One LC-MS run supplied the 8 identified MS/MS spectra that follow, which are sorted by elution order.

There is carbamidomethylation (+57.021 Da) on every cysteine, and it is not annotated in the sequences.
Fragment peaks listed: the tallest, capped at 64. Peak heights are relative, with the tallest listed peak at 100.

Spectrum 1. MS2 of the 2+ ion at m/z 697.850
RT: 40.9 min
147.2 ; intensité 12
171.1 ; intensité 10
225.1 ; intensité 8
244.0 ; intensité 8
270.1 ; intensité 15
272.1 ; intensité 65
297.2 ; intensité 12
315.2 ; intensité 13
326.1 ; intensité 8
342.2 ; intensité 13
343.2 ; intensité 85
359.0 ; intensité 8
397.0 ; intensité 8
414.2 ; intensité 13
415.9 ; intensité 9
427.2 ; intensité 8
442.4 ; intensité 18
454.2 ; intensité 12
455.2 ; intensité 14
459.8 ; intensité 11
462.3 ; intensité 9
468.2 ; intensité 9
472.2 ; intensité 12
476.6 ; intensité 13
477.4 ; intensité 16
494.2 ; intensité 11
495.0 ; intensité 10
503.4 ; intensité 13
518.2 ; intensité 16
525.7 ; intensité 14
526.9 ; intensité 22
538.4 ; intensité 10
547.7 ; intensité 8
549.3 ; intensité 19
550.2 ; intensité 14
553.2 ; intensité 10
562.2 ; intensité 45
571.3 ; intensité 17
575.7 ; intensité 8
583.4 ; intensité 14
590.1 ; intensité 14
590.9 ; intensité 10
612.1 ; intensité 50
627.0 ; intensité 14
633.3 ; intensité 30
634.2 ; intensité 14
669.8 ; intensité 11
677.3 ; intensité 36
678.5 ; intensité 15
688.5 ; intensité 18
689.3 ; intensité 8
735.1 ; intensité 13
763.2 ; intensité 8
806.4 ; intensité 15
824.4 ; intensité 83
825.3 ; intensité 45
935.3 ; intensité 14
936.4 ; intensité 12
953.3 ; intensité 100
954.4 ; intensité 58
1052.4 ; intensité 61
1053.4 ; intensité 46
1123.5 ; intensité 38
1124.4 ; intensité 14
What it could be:
* GDVAVEFSSAERK, 99%
Peak identities: y(8) = 953.3, b(4) = 343.2, y(7) = 824.4, b(3) = 272.1, y(9) = 1052.4, y(8) isotope = 954.4, y(11)++ = 612.1, y(9) isotope = 1053.4, y(10)++ = 562.2, y(7) isotope = 825.3, y(10) = 1123.5, y(6) = 677.3, y(9)++ = 526.9, b(5) = 442.4, b(6) = 571.3, y(8)++ = 477.4, y(7)-H2O = 806.4, y(6) isotope = 678.5, y(10) isotope = 1124.4, y(5) = 590.1, a(4) = 315.2, y(4) = 503.4, a(5) or y(3)-H2O = 414.2, y(1) = 147.2, a(3) = 244.0

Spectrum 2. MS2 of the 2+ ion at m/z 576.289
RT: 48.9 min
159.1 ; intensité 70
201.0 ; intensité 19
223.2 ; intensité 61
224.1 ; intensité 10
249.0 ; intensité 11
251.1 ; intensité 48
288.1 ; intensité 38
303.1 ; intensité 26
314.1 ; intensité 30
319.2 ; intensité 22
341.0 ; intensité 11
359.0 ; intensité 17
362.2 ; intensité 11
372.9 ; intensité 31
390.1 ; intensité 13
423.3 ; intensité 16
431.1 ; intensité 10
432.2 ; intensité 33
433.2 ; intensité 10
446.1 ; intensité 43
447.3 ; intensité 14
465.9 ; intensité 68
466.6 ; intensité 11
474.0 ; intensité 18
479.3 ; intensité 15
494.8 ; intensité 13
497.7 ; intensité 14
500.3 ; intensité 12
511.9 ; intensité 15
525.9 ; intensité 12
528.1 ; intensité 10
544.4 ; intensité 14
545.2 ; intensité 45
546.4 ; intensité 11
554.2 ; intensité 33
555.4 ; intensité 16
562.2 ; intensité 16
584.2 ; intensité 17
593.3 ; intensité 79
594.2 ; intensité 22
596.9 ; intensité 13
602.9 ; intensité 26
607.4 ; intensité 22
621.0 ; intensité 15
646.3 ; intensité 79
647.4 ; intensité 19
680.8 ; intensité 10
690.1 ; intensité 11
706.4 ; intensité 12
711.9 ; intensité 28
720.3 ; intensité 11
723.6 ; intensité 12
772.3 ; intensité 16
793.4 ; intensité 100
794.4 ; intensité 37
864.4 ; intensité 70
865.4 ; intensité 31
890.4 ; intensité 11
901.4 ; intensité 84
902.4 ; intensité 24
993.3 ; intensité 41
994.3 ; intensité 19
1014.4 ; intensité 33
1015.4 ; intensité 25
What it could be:
* SAEAFTLEQR, 99%
Peak identities: y(6) = 793.4, y(5) = 646.3, b(2) = 159.1, y(7) = 864.4, y(4) = 545.2, y(8) = 993.3, b(3) = 288.1, y(6) isotope = 794.4, y(3) = 432.2, y(7) isotope = 865.4, y(2) = 303.1, b(6) = 607.4, y(8) isotope = 994.3, y(5) isotope = 647.4, b(4) = 359.0, y(4) isotope = 546.4, b(7) = 720.3, b(4)-H2O = 341.0, y(3) isotope = 433.2

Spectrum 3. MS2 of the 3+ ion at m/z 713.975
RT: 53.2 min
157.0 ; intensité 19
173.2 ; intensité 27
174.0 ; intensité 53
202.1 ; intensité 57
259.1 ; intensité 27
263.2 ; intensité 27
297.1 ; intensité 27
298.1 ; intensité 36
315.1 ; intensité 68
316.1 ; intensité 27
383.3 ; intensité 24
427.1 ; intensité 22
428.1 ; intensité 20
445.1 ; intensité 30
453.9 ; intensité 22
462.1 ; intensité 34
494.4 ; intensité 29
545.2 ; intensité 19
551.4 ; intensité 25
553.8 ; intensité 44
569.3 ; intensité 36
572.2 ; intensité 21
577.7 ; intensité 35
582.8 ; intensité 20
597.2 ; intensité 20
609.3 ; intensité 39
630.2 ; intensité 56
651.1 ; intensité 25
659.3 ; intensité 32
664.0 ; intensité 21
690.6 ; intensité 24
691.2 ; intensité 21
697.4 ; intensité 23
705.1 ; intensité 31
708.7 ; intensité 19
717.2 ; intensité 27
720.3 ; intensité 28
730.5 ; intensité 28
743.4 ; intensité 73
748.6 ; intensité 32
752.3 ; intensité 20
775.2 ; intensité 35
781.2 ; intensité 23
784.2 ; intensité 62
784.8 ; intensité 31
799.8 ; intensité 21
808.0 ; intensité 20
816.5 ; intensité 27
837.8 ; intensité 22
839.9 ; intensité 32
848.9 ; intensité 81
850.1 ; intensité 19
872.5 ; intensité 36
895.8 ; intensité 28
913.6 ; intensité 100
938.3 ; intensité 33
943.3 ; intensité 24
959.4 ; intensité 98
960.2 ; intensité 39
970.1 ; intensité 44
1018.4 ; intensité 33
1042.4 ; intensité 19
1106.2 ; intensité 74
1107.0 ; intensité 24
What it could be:
* NSLEEADFQM[+15.9949]SELSCHAR, 99%
Peak identities: y(15)++ = 913.6, y(8) = 959.4, y(14)++ = 848.9, y(6) = 743.4, b(3) = 315.1, y(13)++ = 784.2, b(2) = 202.1, y(5) = 630.2, a(2) = 174.0, y(9)++ = 553.8, y(16)++ = 970.1, y(7) = 872.5, b(3)-NH3 = 298.1, y(12)++ = 748.6, b(3)-H2O = 297.1, b(4)-NH3 = 427.1, y(11)++ = 691.2, b(14)++ = 799.8, y(1)-H2O = 157.0

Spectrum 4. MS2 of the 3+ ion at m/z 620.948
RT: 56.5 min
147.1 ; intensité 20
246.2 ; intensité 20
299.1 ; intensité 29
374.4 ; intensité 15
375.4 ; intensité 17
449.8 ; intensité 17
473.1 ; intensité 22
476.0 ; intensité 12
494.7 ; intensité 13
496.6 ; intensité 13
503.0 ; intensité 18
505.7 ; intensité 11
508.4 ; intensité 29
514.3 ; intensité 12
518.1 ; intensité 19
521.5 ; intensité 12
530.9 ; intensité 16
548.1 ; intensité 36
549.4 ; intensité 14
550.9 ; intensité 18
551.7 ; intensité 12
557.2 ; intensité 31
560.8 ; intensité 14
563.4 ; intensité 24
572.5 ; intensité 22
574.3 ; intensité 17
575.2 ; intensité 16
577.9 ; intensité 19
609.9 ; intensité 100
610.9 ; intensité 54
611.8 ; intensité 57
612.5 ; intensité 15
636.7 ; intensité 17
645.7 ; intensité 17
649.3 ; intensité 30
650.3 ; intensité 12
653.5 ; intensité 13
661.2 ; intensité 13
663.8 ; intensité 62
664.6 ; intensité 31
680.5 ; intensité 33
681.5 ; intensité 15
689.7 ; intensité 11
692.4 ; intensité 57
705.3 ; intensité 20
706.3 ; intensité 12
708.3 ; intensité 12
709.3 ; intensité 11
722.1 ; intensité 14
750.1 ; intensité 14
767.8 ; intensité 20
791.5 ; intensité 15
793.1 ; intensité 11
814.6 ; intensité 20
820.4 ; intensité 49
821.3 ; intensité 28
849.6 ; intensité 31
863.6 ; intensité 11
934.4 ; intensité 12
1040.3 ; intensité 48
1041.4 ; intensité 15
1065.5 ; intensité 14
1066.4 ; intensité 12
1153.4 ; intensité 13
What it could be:
* YYDEHIDEFTSSQVK, 99%
Peak identities: y(9) = 1040.3, y(5) = 548.1, y(14)++ = 849.6, y(6) = 649.3, a(2) = 299.1, y(1) = 147.1, y(2) = 246.2, y(13)++ = 767.8, y(11)++ = 645.7, y(9) isotope = 1041.4, b(8) = 1065.5, y(10) = 1153.4, b(5) = 708.3, y(6) isotope = 650.3

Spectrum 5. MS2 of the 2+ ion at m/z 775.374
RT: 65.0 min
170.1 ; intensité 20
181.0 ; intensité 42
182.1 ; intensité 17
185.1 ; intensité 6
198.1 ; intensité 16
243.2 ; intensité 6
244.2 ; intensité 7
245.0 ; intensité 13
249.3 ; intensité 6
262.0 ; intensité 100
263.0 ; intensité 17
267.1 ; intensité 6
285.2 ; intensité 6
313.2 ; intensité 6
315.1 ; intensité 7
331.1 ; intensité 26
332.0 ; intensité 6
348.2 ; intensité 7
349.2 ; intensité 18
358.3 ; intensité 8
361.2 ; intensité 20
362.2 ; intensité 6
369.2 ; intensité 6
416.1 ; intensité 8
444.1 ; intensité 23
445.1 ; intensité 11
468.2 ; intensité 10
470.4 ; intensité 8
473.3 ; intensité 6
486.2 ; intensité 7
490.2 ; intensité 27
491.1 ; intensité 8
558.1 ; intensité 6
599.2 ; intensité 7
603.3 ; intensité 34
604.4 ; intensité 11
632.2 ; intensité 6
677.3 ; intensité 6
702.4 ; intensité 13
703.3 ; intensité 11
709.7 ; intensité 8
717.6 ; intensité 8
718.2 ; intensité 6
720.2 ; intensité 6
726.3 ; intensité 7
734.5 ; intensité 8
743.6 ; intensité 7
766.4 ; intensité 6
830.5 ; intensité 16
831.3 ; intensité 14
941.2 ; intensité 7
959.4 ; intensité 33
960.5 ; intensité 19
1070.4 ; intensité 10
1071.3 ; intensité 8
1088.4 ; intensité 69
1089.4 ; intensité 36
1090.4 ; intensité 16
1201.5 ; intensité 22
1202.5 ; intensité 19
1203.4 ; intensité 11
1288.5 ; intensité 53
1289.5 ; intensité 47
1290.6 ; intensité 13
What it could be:
* NM[+15.9949]SIEEQVLEVDK, 99%
Peak identities: y(2) or b(2) = 262.0, y(9) = 1088.4, y(11) or b(11) = 1288.5, y(9) isotope = 1089.4, y(5) = 603.3, y(8) = 959.4, y(4) = 490.2, b(3)-H2O = 331.1, b(4)-H2O = 444.1, y(10) = 1201.5, y(3) = 361.2, y(10) isotope = 1202.5, y(8) isotope = 960.5, b(3) = 349.2, y(7) = 830.5, b(2)-NH3 or y(2)-NH3 = 245.0, y(6) = 702.4, y(5) isotope = 604.4, y(9)-H2O = 1070.4, y(9)-H2O isotope = 1071.3, y(4) isotope = 491.1, precursor-H2O++ = 766.4, y(3) isotope = 362.2, b(6) = 720.2, y(12)++ = 718.2, y(4)-NH3 = 473.3

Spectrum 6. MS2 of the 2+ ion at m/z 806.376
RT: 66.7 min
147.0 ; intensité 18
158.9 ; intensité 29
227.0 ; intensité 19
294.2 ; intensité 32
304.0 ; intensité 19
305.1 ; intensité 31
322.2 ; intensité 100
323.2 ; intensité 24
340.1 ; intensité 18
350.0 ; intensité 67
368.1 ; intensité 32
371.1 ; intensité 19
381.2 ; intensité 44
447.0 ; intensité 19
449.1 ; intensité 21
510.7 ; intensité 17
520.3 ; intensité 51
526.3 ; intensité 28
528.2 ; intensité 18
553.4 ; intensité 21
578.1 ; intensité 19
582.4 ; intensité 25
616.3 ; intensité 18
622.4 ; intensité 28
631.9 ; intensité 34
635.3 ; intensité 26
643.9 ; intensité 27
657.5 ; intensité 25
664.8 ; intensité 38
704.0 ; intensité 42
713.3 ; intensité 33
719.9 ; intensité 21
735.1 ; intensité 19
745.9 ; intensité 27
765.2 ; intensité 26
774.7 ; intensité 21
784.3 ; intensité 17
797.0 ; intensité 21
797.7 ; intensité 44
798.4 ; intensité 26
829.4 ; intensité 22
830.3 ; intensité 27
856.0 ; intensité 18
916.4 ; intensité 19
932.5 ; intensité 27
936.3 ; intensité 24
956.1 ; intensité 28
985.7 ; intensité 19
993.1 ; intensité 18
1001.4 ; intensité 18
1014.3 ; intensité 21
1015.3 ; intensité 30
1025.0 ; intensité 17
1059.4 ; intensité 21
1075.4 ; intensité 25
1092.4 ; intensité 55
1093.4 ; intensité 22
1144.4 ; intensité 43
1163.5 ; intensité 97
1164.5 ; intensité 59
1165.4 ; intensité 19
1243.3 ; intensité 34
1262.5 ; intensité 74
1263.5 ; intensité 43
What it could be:
* WYVACQFHPEFK, 99%
Peak identities: a(2) = 322.2, y(9) = 1163.5, y(10) = 1262.5, b(2) = 350.0, y(9) isotope = 1164.5, y(8) = 1092.4, y(4) or b(4) = 520.3, precursor-H2O++ = 797.7, y(10) isotope = 1263.5, y(10)++ = 631.9, y(11)++ = 713.3, y(2) = 294.2, y(7) = 932.5, y(9)++ = 582.4, b(8)-NH3 or y(8)-NH3 = 1075.4, y(8) isotope = 1093.4, b(3) = 449.1, y(1) = 147.0

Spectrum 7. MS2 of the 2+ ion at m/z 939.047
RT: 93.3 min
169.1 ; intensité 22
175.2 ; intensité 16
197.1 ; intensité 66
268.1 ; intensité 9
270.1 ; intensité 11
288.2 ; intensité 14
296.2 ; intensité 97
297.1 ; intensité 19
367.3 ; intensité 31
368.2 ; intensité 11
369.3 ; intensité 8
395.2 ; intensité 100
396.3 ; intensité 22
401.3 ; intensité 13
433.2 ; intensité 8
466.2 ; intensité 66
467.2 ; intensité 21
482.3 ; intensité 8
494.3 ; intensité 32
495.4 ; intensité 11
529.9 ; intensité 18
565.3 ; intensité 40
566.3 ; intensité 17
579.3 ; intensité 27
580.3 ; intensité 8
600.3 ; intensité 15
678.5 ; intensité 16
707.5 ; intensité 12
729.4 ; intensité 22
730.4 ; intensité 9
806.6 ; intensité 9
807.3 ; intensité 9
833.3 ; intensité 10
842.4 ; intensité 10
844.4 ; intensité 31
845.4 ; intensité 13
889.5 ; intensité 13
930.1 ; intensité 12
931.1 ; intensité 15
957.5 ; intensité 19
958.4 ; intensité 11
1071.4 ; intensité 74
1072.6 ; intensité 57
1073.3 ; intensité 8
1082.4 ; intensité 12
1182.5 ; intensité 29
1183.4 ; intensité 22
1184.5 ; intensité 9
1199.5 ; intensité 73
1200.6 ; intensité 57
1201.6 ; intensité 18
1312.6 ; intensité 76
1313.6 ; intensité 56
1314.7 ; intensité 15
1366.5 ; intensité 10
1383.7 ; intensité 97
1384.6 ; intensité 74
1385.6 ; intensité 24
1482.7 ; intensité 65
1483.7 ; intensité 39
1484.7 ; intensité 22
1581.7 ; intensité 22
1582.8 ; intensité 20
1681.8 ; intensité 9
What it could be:
* VPVVVALQNLDEQALIR, 99%
Peak identities: b(4) = 395.2, b(3) = 296.2, y(12) = 1383.7, y(11) = 1312.6, y(12) isotope = 1384.6, y(9) = 1071.4, y(10) = 1199.5, a(5) = 466.2, b(2) = 197.1, y(13) = 1482.7, y(10) isotope = 1200.6, y(9) isotope = 1072.6, y(11) isotope = 1313.6, b(6) = 565.3, y(13) isotope = 1483.7, b(5) = 494.3, y(7) = 844.4, y(10)-NH3 = 1182.5, b(4) isotope = 396.3, y(10)-NH3 isotope = 1183.4, y(14) = 1581.7, a(2) = 169.1, y(6) = 729.4, y(14) isotope = 1582.8, y(8) = 957.5, b(6) isotope = 566.3, y(1) = 175.2, b(7) = 678.5, y(5) = 600.3, y(2) = 288.2, y(7) isotope = 845.4, y(16)++ = 889.5, y(3) = 401.3, precursor-H2O++ = 930.1, b(5) isotope = 495.4, y(8) isotope = 958.4, y(2)-H2O = 270.1, a(3) = 268.1, b(8) = 806.6, y(6) isotope = 730.4

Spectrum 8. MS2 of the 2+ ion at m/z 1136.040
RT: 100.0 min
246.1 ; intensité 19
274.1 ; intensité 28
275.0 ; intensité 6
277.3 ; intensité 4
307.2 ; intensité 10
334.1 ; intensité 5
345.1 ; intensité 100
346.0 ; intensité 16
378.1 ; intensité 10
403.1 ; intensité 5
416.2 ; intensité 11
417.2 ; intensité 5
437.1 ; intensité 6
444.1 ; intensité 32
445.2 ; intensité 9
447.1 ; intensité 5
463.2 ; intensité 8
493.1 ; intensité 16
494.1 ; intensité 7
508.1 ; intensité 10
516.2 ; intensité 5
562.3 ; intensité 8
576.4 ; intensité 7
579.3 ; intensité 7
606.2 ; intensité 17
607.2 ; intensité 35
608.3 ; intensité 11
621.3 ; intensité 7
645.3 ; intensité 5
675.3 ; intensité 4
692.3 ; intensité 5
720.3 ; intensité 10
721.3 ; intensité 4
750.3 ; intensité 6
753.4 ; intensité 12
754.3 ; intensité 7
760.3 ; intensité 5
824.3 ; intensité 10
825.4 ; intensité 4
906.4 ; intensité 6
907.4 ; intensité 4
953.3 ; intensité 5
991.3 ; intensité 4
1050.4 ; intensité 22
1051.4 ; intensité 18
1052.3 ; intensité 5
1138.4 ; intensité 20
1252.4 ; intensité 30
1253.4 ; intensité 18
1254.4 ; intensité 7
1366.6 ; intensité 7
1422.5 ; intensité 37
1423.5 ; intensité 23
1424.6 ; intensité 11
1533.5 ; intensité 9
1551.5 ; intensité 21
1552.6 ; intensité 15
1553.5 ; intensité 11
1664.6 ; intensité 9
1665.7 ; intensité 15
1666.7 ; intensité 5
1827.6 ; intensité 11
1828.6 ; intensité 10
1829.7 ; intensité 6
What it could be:
* CLAVYIEGLDSPEAFIDACK, 99%
Peak identities: b(3) = 345.1, y(13) = 1422.5, b(5) = 607.2, b(4) = 444.1, y(11) = 1252.4, b(2) = 274.1, y(13) isotope = 1423.5, y(9) = 1050.4, y(14) = 1551.5, a(2) = 246.1, y(11) isotope = 1253.4, y(9) isotope = 1051.4, y(5) = 606.2, y(4) = 493.1, b(15) = 1665.7, y(14) isotope = 1552.6, y(6) = 753.4, y(16) = 1827.6, b(5) isotope = 608.3, a(4) = 416.2, y(3) = 378.1, y(16) isotope = 1828.6, y(2) = 307.2, y(7) = 824.3, b(6) = 720.3, y(15) = 1664.6, b(4) isotope = 445.2, y(14)-H2O = 1533.5, a(5) = 579.3, y(4) isotope = 494.1, y(6) isotope = 754.3, b(8) = 906.4, y(8) = 953.3, a(6) = 692.3, b(15) isotope = 1666.7, b(6) isotope = 721.3, y(7) isotope = 825.4

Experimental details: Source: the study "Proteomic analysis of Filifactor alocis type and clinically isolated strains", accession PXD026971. The sample comes from Filifactor alocis. Recorded for this sample: material: cells; medium: fastidious anaerobe agar; time: 3 days; extract: tryptic digest (PreOmics iST). The digest was prepared with trypsin. Run on Orbitrap Fusion, fragmented with HCD. Fragment masses are of low resolution, good to about 0.5 m/z.